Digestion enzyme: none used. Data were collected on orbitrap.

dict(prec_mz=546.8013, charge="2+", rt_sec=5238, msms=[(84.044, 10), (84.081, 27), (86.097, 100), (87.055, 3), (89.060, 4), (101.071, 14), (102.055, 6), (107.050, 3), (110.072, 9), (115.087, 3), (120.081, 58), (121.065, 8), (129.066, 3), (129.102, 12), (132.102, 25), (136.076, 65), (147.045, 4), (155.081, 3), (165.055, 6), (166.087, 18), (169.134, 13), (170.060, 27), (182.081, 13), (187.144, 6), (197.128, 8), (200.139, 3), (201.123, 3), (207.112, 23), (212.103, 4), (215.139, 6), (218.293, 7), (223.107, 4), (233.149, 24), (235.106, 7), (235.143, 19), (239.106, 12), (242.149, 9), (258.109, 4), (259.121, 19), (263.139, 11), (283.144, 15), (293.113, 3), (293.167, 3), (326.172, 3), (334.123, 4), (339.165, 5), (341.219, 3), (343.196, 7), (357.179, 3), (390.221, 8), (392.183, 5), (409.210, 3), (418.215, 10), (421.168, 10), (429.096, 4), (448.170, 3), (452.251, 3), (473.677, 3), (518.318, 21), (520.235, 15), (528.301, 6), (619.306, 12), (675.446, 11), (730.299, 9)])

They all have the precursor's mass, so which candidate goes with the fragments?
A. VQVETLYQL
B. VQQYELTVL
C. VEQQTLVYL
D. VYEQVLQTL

Option D. Matches (b and y ions) = 1 for A, 1 for B, 2 for C and 6 for D.

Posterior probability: 99%
Labelled peaks: immonium L/I 86.097 | immonium Y 136.076 | y1+ 132.102 | y2+ 233.149 | a2+ 235.143 | b4+ 520.235 | immonium Q 101.071 | b5+ 619.306 | b2+ 263.139 | immonium E-H2O 84.044 | YEQ internal 421.168 | y3-H2O+ 343.196 | immonium E 102.055 | y2-H2O+ 215.139 | b3+ 392.183 | QVL internal 341.219